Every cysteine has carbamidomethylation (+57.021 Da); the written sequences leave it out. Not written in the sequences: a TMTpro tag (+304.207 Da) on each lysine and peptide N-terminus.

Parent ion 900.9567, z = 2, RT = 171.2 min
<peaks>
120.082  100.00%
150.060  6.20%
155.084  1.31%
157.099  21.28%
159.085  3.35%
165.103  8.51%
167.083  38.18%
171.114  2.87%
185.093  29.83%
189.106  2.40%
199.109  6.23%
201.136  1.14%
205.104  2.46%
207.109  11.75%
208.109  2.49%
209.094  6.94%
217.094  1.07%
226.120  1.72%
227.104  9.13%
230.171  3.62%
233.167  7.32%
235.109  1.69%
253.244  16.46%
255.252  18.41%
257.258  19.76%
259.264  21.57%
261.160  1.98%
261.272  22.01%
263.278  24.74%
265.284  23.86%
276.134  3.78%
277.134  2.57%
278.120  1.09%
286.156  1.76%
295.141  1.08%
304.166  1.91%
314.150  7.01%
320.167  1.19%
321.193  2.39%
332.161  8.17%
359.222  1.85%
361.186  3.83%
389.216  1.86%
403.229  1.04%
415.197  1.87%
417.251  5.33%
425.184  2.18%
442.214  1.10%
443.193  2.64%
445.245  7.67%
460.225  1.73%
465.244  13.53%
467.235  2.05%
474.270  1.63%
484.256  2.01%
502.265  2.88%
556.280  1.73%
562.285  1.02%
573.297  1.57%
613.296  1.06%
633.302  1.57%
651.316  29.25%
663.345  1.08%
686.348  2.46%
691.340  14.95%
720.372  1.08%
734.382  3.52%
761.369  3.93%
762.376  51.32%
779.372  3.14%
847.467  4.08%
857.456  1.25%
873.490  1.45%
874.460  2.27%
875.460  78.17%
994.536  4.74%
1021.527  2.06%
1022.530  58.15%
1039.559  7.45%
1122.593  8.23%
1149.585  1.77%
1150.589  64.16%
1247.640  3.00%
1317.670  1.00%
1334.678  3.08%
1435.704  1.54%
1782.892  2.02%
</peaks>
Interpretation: CPEALFQPSFLGM (very high, 99%)
Mods: only the fixed ones
Formula: C76[13C]7H126N16[15N]2O22S2
Explained intensity: 72%
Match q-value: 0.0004
Neutral mass: 1799.899 Da
Termini: one end was not made by the enzyme
Peak identities: 150.06: y1, 320.17: y3, 467.24: y4, 651.32: y6, 779.37: y7, 465.24: b1, 691.34: b3, 762.38: b4, 875.46: b5, 1022.53: b6, 1150.59: b7, 1247.64: b8, 1334.68: b9, 633.30: y6-H2O, 761.37: y7-H2O, 1021.53: y9-H2O, 857.46: b5-H2O, 663.35: a3, 734.38: a4, 847.47: a5, 994.54: a6, 1122.59: a7, 157.10: internal-PS-CO, 167.08: internal-PS-H2O, 171.11: internal-LG, 185.09: internal-PS, 199.11: internal-PE-CO, 209.09: internal-PE-H2O, 226.12: internal-QP, 227.10: internal-PE, 233.17: internal-LF-CO, 235.11: internal-SF, 261.16: internal-LF, 276.13: internal-FQ, 314.15: internal-PSF-H2O, 332.16: internal-PSF, 389.22: internal-LFQ, 445.25: internal-PSFL, 502.27: internal-PSFLG, 686.35: internal-PEALFQ, 120.08: imm F

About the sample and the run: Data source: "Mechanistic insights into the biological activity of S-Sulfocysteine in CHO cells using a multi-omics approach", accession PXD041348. The sample analysed here came from Cricetulus griseus. Sample conditions: run type: fraction series; strain: CHO-K1 GS; material: cells; extract: tryptic peptides, high pH reversed-phase fraction; fraction: fraction 4. Digested with trypsin. Spectra from timsTOF Pro.